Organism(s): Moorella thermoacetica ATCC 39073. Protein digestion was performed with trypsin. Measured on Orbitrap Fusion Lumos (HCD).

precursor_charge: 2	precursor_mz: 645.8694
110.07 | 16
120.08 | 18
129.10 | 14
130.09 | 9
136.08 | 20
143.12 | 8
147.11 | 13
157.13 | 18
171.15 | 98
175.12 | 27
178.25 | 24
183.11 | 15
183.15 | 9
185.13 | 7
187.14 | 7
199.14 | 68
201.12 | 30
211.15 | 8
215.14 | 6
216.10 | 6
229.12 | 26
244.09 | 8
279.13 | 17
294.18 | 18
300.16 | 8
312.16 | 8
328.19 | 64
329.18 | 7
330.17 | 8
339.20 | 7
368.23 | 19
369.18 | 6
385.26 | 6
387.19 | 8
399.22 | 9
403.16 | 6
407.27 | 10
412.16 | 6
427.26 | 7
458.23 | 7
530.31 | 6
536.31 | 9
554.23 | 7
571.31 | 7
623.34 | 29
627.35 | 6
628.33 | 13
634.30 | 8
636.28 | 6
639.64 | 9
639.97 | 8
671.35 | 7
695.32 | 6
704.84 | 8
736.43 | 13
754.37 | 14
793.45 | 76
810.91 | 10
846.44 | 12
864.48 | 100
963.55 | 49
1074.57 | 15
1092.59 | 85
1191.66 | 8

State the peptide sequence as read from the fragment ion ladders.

The precursor m/z of 645.8694 at charge 2+ translates to a neutral mass of 1289.724 Da.

y ions read from the C-terminal end; the starting point is water plus a proton (19.018):
y1 147.11: +128.09 = K
y2 294.18: +147.07 = F
y3 407.27: +113.09 = L/I
y4 536.31: +129.04 = E
y5 623.34: +87.03 = S
y6 736.43: +113.09 = L/I
y7 793.45: +57.02 = G
y8 864.48: +71.03 = A
y9 963.55: +99.07 = V
y10 1092.59: +129.04 = E
y11 1191.66: +99.07 = V
MH+ - last y ion: 99.07 = V

b-ion series, N-terminus onward, starting at 1.007 (a proton):
b2 199.14: +198.13 = tentatively V + V
b3 328.19: +129.05 = E
b4 427.26: +99.07 = V

The peptide comes out as VVEVAGLSEIFK, calculated mass 1289.723 Da. Telling L from I takes more than these masses.

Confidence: 0.99
Peak identities: [(120.08, "immonium F"), (129.10, "y1-H2O"), (130.09, "y1-NH3"), (147.11, "y1"), (171.15, "a2"), (183.11, "LS-H2O internal"), (199.14, "b2"), (201.12, "LS internal"), (229.12, "VE internal"), (294.18, "y2"), (300.16, "EVA internal"), (312.16, "LSE-H2O internal"), (328.19, "b3"), (329.18, "AGLS internal"), (330.17, "LSE internal"), (387.19, "GLSE internal"), (399.22, "VEVA internal"), (407.27, "y3"), (427.26, "b4"), (536.31, "y4"), (623.34, "y5"), (736.43, "y6"), (793.45, "y7"), (864.48, "y8"), (963.55, "y9"), (1092.59, "y10"), (1191.66, "y11")]